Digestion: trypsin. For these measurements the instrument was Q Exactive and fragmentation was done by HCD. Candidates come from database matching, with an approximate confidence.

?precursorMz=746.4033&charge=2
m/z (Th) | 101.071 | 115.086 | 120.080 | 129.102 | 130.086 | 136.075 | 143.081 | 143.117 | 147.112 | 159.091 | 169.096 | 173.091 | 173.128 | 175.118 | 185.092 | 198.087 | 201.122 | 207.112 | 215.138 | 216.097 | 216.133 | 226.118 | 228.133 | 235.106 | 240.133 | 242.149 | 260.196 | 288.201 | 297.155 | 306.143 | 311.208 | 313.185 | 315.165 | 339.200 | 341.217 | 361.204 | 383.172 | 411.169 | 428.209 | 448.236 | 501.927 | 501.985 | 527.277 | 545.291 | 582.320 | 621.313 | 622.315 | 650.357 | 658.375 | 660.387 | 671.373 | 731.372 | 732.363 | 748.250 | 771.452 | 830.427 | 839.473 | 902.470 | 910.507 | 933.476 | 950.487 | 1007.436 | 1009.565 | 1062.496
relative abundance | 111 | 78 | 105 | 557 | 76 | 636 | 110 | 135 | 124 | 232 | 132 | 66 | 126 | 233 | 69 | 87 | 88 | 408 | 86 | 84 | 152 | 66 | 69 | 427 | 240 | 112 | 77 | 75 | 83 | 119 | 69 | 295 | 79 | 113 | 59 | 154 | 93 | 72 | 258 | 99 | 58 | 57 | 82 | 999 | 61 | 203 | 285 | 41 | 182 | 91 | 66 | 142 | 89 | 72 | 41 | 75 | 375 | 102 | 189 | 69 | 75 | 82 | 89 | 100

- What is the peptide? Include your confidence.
  YAATSQVLLPSKDV
Reliability: high

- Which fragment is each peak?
  361.204 (y3), 448.236 (y4), 545.291 (y5), 658.375 (y6), 771.452 (y7), 235.106 (b2), 306.143 (b3), 527.277 (y5-H2O), 207.112 (a2), 297.155 (int. SQV-H2O), 313.185 (int. PSK), 315.165 (int. SQV), 341.217 (int. QVL), 428.209 (int. PSKD), 101.071 (imm. Q), 136.075 (imm. Y)